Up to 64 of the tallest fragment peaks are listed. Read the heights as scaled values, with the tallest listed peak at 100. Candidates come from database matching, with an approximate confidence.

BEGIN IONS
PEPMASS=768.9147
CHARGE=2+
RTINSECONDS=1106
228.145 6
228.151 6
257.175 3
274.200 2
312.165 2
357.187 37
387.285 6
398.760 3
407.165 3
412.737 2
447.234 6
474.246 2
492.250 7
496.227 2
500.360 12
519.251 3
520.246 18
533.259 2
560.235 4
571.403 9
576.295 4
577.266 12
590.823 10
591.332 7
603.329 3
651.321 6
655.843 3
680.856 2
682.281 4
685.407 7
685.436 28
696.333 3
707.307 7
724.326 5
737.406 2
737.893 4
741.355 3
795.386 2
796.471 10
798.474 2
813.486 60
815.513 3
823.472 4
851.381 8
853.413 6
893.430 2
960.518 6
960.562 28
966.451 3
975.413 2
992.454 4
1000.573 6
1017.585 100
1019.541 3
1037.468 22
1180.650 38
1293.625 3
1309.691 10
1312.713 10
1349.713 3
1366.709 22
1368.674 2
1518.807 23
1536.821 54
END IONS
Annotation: y4+ 500.360; b4+ 520.246; y5+ 571.403; b5+ 577.266; y10++ 590.823; y6+ 685.436; a6+ 696.333; b6+ 724.326; y7-NH3+ 796.471; y7+ 813.486; y8+ 960.562; b8+ 966.451; y9-NH3+ 1000.573; y9+ 1017.585; b9+ 1037.468; y10+ 1180.650; y11+ 1309.691; y12+ 1366.709; prec+ 1536.821
Candidate: [Carbamidomethyl]-LGEYGFQNAILVR
ID confidence: tentative, 45%
Close rivals: [Carbamidomethyl]-LGEYGFQNALIVR, tentative, 45%
Neutral mass: 1535.815 Da

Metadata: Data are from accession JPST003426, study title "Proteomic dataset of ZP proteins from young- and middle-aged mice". Sample species: Mus musculus. Sample details: material: zona pellucida from MII oocytes. The proteins underwent trypsin digestion.